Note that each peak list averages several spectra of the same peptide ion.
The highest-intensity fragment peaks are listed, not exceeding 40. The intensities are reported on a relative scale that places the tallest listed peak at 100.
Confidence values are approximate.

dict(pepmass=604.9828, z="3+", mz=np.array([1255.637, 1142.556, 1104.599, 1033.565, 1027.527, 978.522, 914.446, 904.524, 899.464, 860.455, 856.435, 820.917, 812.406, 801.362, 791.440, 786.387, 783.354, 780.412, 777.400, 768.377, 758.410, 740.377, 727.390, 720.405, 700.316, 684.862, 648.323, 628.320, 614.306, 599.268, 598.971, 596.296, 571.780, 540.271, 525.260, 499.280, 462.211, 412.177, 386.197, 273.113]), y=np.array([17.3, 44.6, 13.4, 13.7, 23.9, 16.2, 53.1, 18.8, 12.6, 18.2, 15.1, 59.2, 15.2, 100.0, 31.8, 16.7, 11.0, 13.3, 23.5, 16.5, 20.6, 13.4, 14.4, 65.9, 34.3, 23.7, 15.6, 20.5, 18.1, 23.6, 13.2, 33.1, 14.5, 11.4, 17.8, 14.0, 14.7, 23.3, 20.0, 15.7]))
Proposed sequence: TASGQLLDLITTHEGEK
Chance of being right: 0.99
Competing matches: none close
Elemental formula: C77H129N21O29; Explained intensity: 64%; Source protein: Farnesyl pyrophosphate synthase (FPS, P49353); Residues: 165-181; Protein's organism: Zea mays; Order taken from the database: G4-Q5, E14-K17
Interpreted peaks:
- internal SGQ, 273.11
- internal SGQL, 386.20
- y4, 462.21
- b6-18, 540.27
- y10^2, 571.78
- precursor-18^3, 598.97
- y5, 599.27
- y11^2, 628.32
- y12^2, 684.86
- y6, 700.32
- y13-17^2, 740.38
- b8-18, 768.38
- y14^2, 777.40
- y7-18, 783.35
- b8, 786.39
- y7, 801.36
- y15-17^2, 812.41
- y15^2, 820.92
- y16^2, 856.44
- b9, 899.46
- y8, 914.45
- y9, 1027.53
- y10, 1142.56
- y11, 1255.64

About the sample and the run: The analysed material came from Zea mays. Fragmentation: CID.